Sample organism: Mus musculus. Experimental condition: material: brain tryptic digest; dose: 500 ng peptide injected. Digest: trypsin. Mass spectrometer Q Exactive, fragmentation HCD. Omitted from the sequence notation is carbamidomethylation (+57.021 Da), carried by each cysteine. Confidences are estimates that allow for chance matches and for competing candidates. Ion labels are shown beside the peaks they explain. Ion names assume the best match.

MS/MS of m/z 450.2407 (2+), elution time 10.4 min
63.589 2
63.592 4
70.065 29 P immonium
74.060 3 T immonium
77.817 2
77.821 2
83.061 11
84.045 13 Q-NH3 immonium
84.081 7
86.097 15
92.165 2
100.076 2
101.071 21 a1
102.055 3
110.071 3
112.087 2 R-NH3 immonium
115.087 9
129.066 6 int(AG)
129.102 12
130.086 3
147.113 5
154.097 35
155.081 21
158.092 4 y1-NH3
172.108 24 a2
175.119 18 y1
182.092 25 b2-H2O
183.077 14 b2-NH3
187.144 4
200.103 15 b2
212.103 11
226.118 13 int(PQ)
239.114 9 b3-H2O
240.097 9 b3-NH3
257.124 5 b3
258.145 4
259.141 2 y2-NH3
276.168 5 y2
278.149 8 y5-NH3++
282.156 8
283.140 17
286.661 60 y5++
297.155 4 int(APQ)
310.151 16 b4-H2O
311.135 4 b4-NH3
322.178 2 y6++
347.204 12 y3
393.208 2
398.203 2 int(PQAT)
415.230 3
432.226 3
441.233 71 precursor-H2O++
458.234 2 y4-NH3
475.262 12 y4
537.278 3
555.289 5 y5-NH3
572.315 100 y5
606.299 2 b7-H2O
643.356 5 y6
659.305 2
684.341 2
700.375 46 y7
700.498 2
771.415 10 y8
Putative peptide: QAGAPQATR, very high, 99%
Calculated mass: 898.4621 Da
Precursor error: +5.3 ppm
Explained intensity: 74%
Bonds covered: 8 of 8
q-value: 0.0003
Source protein: Synapsin-1 (Syn1, O88935)
Taxon: Mus musculus
Observed mass: 898.467 Da
Order not fixed by the main ion series: none